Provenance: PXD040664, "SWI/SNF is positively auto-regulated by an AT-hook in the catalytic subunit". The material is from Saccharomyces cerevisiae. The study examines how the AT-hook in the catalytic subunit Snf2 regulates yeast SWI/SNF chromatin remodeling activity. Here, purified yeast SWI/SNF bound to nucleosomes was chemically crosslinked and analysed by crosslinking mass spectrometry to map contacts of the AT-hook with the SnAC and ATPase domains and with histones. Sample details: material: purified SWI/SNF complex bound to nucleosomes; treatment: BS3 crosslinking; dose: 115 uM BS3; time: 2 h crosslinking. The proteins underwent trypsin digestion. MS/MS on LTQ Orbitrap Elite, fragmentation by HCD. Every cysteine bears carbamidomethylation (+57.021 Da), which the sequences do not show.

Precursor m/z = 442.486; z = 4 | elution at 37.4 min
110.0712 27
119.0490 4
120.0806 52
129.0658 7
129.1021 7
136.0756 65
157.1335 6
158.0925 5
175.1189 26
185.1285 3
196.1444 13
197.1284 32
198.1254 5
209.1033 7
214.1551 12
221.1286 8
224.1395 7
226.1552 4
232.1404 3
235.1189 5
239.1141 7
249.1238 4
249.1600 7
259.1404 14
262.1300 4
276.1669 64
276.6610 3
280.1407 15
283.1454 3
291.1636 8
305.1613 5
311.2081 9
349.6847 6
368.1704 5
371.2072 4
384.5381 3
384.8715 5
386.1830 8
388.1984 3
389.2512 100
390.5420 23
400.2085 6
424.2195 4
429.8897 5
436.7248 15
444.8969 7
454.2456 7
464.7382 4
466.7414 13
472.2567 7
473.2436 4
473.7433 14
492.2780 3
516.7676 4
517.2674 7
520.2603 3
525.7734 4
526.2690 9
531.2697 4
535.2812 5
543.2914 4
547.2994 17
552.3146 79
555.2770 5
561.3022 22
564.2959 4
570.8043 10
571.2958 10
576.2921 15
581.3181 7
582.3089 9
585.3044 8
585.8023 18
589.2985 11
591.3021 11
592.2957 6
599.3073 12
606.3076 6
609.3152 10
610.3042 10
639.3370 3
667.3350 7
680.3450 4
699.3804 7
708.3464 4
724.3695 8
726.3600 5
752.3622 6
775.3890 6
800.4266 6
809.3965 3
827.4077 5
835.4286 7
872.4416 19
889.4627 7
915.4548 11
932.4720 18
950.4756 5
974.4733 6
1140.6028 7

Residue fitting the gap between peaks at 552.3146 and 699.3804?
The gap amounts to 147.0658; the matching residue is phenylalanine (F) at residue mass 147.0684.

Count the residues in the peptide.
14 residues.

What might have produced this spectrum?
QIFTHPKDTFYITR
Assignment confidence: secure

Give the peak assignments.
175.1189 [y(1)]; 276.1669 [y(2)]; 389.2512 [y(3)]; 552.3146 [y(4)]; 276.6610 [y(4)²⁺]; 699.3804 [y(5)]; 800.4266 [y(6)]; 915.4548 [y(7)]; 1140.6028 [y(9)]; 570.8043 [y(9)²⁺]; 639.3370 [y(10)²⁺]; 724.3695 [b(6)]; 158.0925 [y(1)-NH3]; 259.1404 [y(2)-NH3]; 535.2812 [y(4)-NH3]; 224.1395 [b(2)-H2O]; 371.2072 [b(3)-H2O]; 472.2567 [b(4)-H2O]; 473.2436 [b(4)-NH3]; 609.3152 [b(5)-H2O]; 610.3042 [b(5)-NH3]; 305.1613 [b(5)-H2O²⁺]; 950.4756 [b(8)-NH3]; 525.7734 [b(9)-H2O²⁺]; 526.2690 [b(9)-NH3²⁺]; 599.3073 [b(10)-H2O²⁺]; 214.1551 [a(2)]; 221.1286 [internal-FT-CO]; 226.1552 [internal-PK]; 235.1189 [internal-HP]; 239.1141 [internal-TH]; 249.1238 [internal-FT]; 368.1704 [internal-FTH-H2O]; 386.1830 [internal-FTH]; 424.2195 [internal-FYI]; 589.2985 [internal-PKDTF]; 752.3622 [internal-PKDTFY]; 110.0712 [imm H]; 120.0806 [imm F]; 136.0756 [imm Y]

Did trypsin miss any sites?
1, C-terminal to K7.